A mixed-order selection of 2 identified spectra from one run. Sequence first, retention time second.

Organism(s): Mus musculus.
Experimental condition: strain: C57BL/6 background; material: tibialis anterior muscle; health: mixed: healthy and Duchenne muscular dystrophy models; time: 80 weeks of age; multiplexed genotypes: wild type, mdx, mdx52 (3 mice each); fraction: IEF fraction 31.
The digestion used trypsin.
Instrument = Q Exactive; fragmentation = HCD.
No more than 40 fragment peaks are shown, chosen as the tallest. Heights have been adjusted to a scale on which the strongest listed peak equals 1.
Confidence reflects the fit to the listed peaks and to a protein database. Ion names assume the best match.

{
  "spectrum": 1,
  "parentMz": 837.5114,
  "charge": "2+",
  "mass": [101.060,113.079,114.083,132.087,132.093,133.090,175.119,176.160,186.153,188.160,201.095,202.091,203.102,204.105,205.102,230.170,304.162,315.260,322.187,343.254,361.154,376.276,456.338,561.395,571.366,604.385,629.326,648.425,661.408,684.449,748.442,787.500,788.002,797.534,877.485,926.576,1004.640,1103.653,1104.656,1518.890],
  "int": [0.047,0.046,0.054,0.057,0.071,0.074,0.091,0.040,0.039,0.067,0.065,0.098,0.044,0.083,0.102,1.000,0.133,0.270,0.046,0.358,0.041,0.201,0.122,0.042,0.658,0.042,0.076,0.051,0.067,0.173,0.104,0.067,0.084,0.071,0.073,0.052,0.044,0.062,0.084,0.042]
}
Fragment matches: 376.276 is y1 +K[TMT6plex], 604.385 is y2 +K[Succinyl], 661.408 is y3 +G, 748.442 is y4 +S, 877.485 is y5 +E, 1103.653 is y7 +LI, 343.254 is b1 +[TMT6plex]-I, 456.338 is b2 +L, 571.366 is b3 +D, 684.449 is b4 +L, 797.534 is b5 +I, 926.576 is b6 +E, 315.260 is a1, 230.170 is tag ion, 1104.656 is y7 13C
Putative peptide: [TMT6plex]-ILDLIESGK[Succinyl]K[TMT6plex] (0.90)
RT: 56.6 min

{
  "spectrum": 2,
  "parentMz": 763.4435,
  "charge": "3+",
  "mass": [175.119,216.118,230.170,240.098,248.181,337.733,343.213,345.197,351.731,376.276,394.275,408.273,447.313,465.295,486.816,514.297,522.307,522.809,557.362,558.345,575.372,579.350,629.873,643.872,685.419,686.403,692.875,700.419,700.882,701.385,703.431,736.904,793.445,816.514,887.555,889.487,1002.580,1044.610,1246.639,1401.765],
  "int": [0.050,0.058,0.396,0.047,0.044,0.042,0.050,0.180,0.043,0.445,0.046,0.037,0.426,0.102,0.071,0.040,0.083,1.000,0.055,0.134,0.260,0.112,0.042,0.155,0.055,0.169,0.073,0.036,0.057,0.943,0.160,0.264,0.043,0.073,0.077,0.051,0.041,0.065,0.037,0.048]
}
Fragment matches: 376.276 is y1 +K[TMT6plex], 447.313 is y2 +A, 575.372 is y3 +Q, 703.431 is y4 +Q, 816.514 is y5 +L, 887.555 is y6 +A, 1002.580 is y7 +D, 345.197 is b1 +[TMT6plex]-N[Deamidated], 351.731 is b2++ +K[TMT6plex], 408.273 is b3++ +L, 465.295 is b4++ +N, 1044.610 is b5 +D, 522.809 is b5++, 579.350 is b6++ +L, 643.872 is b7++ +E, 1401.765 is b8 +D, 701.385 is b8++, 736.904 is b9++ +A, 793.445 is b10++ +L, 557.362 is y3-H2O, 558.345 is y3-NH3, 685.419 is y4-H2O, 686.403 is y4-NH3, 514.297 is b5-NH3++, 692.875 is b8-NH3++, 700.419 is int(K[TMT6plex]LND), 230.170 is tag ion
Putative peptide: [TMT6plex]-N[Deamidated]K[TMT6plex]LNDLEDALQQAK[TMT6plex] (0.99)
RT: 50.9 min